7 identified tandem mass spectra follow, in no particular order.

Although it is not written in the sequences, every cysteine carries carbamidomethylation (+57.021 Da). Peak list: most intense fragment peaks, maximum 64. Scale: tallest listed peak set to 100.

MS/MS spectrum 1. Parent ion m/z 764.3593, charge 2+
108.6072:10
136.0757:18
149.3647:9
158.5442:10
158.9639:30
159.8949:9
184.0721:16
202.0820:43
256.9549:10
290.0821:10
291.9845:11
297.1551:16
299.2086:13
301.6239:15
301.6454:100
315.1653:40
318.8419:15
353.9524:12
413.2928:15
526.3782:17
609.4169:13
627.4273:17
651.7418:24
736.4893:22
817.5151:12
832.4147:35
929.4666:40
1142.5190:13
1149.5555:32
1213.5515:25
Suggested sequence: NSIAYM[+15.9949]DGQTGNLK
Assignment confidence: highly likely
PTMs: oxidation on M6
Elemental formula: C63H102N18O24S
Bond coverage: 4 of 13
Order not shown by the fragments: N1-S2, Y5-M6, D7-K14
Fragment ions:
- imm(Y), 136.0757
- b2-H2O, 184.0721
- b2, 202.0820
- b3-H2O, 297.1551
- b3, 315.1653
- y8, 832.4147
- y10, 1142.5190
- y11-CH4SO, 1149.5555
- y11, 1213.5515

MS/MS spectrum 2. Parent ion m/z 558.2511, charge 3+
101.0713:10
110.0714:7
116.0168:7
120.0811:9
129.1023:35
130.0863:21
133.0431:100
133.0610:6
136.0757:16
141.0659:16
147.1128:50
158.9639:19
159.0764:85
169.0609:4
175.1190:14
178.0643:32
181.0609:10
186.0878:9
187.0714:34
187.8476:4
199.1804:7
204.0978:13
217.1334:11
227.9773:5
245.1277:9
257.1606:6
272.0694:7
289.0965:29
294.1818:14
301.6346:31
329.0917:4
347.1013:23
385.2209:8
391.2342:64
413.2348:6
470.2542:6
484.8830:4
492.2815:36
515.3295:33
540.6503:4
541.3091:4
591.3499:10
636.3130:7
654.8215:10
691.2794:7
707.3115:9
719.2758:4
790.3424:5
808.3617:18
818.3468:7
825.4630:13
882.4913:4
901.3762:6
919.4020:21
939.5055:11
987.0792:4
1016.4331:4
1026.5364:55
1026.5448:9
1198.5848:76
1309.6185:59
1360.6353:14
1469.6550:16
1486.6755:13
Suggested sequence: DACQGDSGGPHVTPFK
Assignment confidence: almost certain
PTMs: only the fixed ones
Elemental formula: C70H105N21O25S
Bond coverage: 12 of 15
Source protein: coagulation factor Xa (f10.L, Q6PAG2)
Organism: Xenopus laevis
Order not shown by the fragments: D1-A2, G5-D6, P10-H11
Fragment ions:
- imm(Q), 101.0713
- imm(H), 110.0714
- imm(F), 120.0811
- y1-H2O, 129.1023
- y1-NH3, 130.0863
- imm(C(cam)), 133.0431
- y1, 147.1128
- a2, 159.0764
- b2-H2O, 169.0609
- int. QG, 186.0878
- b2, 187.0714
- int. PF-CO, 217.1334
- int. PF, 245.1277
- int. CQ, 289.0965
- y2, 294.1818
- b3-H2O, 329.0917
- b3, 347.1013
- y3, 391.2342
- y7 2+, 413.2348
- y9 2+, 470.2542
- y4, 492.2815
- y5, 591.3499
- y13-H2O 2+, 654.8215
- y7, 825.4630
- y8, 882.4913
- y9, 939.5055
- y10, 1026.5364
- y12, 1198.5848
- y13-NH3, 1309.6185
- y14-NH3, 1469.6550
- y14, 1486.6755

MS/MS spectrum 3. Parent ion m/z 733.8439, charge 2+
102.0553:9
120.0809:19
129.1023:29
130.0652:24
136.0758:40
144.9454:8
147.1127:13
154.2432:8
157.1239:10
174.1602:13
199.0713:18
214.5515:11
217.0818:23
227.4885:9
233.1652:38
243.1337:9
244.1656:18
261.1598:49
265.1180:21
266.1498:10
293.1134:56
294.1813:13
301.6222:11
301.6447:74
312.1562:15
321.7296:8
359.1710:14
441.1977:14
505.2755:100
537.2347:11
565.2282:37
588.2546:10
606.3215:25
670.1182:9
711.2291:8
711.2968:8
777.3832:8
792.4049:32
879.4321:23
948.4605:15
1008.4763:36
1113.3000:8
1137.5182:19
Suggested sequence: ESLEESWTPNFK
Assignment confidence: almost certain
PTMs: none
Elemental formula: C66H95N15O23
Bond coverage: 9 of 11
Source protein: Collagen triple helix repeat-containing protein 1 (cthrc1.S, A0A1L8FTQ1)
Organism: Xenopus laevis
Order not shown by the fragments: E1-S2, P9-N10
Fragment ions:
- a1, 102.0553
- imm(F), 120.0809
- y1-H2O, 129.1023
- y1, 147.1127
- b2-H2O, 199.0713
- b2, 217.0818
- y2, 294.1813
- b3-H2O, 312.1562
- int. PNF, 359.1710
- b4-H2O, 441.1977
- y4, 505.2755
- b5, 588.2546
- y5, 606.3215
- y6, 792.4049
- y7, 879.4321
- y8, 1008.4763
- y9, 1137.5182

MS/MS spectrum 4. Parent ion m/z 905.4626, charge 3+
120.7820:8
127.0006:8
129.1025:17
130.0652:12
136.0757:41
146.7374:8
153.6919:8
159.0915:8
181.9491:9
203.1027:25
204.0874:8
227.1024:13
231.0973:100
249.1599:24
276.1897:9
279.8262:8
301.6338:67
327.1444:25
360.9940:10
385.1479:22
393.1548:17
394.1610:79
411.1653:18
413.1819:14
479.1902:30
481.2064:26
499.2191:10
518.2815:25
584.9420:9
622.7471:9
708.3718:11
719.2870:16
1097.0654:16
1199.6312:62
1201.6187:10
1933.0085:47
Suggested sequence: TEYIQFPEVASHLPTCPLIIEEK
Assignment confidence: highly likely
PTMs: only the fixed ones
Elemental formula: C124H192N28O38S
Bond coverage: 6 of 22
Order not shown by the fragments: T1-E2, I4-F6, P7-L13, P14-I19, E21-K23
Fragment ions:
- y1-H2O, 129.1025
- imm(Y), 136.0757
- y3 2+, 203.1027
- int. PE, 227.1024
- b2, 231.0973
- b3, 394.1610
- y4, 518.2815
- y10, 1199.6312
- y17, 1933.0085

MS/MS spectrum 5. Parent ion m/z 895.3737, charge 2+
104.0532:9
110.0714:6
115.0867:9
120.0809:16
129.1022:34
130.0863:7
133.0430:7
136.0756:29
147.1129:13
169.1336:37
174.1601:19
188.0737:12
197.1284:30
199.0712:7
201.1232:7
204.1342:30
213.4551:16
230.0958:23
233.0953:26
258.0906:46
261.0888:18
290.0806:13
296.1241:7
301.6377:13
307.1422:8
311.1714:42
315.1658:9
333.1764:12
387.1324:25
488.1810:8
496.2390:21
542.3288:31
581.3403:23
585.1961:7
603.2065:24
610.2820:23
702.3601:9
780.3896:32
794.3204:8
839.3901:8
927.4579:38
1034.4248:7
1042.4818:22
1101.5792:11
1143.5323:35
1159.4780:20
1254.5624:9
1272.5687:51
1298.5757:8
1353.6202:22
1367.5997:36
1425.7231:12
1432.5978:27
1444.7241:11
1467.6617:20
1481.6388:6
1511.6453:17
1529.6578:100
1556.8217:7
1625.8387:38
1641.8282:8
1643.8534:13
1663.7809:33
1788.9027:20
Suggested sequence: MEPCETDFGLNYEGK
Assignment confidence: almost certain
PTMs: only the fixed ones
Elemental formula: C76H112N18O28S2
Bond coverage: 12 of 14
Order not shown by the fragments: M1-E2, G9-L10
Fragment ions:
- imm(M), 104.0532
- imm(F), 120.0809
- y1-H2O, 129.1022
- y1-NH3, 130.0863
- imm(C(cam)), 133.0430
- imm(Y), 136.0756
- y1, 147.1129
- y2, 204.1342
- int. PC-CO, 230.0958
- a2, 233.0953
- int. PC, 258.0906
- b2, 261.0888
- int. CE, 290.0806
- y3-H2O, 315.1658
- y3, 333.1764
- int. EPC, 387.1324
- int. PCET, 488.1810
- y4, 496.2390
- int. PCETD, 603.2065
- y5, 610.2820
- y7, 780.3896
- y8, 927.4579
- y9, 1042.4818
- y10, 1143.5323
- y11-H2O, 1254.5624
- y11, 1272.5687
- y12, 1432.5978
- y13-H2O, 1511.6453
- y13, 1529.6578

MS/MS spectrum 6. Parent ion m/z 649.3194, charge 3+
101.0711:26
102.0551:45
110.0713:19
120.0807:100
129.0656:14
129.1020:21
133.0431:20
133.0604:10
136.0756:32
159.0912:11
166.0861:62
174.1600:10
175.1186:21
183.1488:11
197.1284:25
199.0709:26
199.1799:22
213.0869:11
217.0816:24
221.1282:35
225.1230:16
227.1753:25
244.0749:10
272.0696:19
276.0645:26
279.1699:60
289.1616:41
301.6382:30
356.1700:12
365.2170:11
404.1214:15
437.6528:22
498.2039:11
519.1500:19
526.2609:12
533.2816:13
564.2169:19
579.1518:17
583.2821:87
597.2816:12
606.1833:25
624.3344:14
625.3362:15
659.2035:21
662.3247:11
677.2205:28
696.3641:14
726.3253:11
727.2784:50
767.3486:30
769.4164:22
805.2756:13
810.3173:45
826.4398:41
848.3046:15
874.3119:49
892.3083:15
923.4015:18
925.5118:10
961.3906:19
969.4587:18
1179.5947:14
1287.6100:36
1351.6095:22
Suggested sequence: TFFAHYPIGDTLGYTSR
Assignment confidence: highly likely
PTMs: none
Elemental formula: C91H128N22O26
Bond coverage: 6 of 16
Source protein: LOC494788 protein (otos.S, Q63ZK3)
Organism: Xenopus laevis
Order not shown by the fragments: T1-Y6, P7-I8, G9-T11, Y14-S16
Fragment ions:
- imm(H), 110.0713
- imm(F), 120.0807
- imm(Y), 136.0756
- y1, 175.1186
- a2, 221.1282
- int. FAH, 356.1700
- y4, 526.2609
- y5, 583.2821
- y6, 696.3641
- b6, 767.3486
- y9, 969.4587
- y11, 1179.5947

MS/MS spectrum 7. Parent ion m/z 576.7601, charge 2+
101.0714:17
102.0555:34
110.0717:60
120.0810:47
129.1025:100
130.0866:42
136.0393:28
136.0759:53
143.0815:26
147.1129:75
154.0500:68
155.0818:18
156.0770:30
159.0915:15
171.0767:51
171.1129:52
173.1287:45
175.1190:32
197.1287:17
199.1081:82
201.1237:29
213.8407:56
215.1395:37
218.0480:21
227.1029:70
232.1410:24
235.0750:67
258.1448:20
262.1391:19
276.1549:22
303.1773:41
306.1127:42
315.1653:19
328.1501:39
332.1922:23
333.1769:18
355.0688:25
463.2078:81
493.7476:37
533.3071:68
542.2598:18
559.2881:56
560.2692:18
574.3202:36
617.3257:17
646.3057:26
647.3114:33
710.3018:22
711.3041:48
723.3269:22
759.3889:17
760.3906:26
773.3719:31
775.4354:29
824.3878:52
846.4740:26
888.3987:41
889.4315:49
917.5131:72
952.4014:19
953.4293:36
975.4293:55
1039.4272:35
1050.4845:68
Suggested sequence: LSDNM[+15.9949]LCAGR
Assignment confidence: highly likely
PTMs: oxidation on M5
Elemental formula: C44H77N15O17S2
Bond coverage: 7 of 9
Order not shown by the fragments: D3-N4, M5-L6
Fragment ions:
- a2, 173.1287
- y1, 175.1190
- b2, 201.1237
- y2, 232.1410
- y3, 303.1773
- y4, 463.2078
- y6, 723.3269
- y7-CH4SO, 773.3719
- y8-CH4SO, 888.3987
- y8, 952.4014
- y9-CH4SO, 975.4293
- y9, 1039.4272

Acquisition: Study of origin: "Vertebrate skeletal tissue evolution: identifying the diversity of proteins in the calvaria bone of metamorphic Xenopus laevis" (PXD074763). The biological source of the sample is Xenopus laevis. Cleaved with trypsin. Analysis was carried out on Q Exactive HF-X. Note that fragments of known charge are reported as if singly charged.